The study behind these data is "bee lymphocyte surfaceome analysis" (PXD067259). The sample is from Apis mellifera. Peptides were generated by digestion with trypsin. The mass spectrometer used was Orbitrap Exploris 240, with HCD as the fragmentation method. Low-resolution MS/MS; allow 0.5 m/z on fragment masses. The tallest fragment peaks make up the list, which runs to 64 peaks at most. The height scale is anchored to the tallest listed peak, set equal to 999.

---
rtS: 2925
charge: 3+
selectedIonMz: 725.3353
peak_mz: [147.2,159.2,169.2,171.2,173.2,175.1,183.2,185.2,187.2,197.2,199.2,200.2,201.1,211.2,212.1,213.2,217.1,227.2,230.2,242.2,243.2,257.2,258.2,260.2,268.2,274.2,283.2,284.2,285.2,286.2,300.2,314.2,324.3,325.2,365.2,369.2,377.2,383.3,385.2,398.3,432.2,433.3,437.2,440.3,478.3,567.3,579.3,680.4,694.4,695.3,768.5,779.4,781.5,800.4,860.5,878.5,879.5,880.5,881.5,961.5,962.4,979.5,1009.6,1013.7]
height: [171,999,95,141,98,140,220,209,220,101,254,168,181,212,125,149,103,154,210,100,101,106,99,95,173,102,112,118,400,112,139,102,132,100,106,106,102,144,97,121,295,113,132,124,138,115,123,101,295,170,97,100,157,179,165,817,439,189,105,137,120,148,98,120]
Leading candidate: FHFFDPSTWMPTTTTTEK [confident, 99%]
Elemental formula: C101H140N22O30S | Mass error: +0.7 ppm | Bonds covered: 11 of 17 | Source protein: Secapin-3 (H9KB88) | Residues: 59-76 | Neutral mass: 2172.984 Da | Peptide ends: one end was not made by the enzyme
What each peak is:
ion	m/z
imm(W)	159.2
y8	878.5
y8 M+1	879.5
b2	285.2
b5	694.4
b3	432.2
y1	147.2
b5 M+1	695.3
y8-H2O or b7-H2O	860.5
y7	781.5
b8	979.5
y4	478.3
b8-H2O	961.5
y5 or b4	579.3
b3 M+1	433.3
a2	257.2
y3	377.2
y6	680.4
y9	1009.6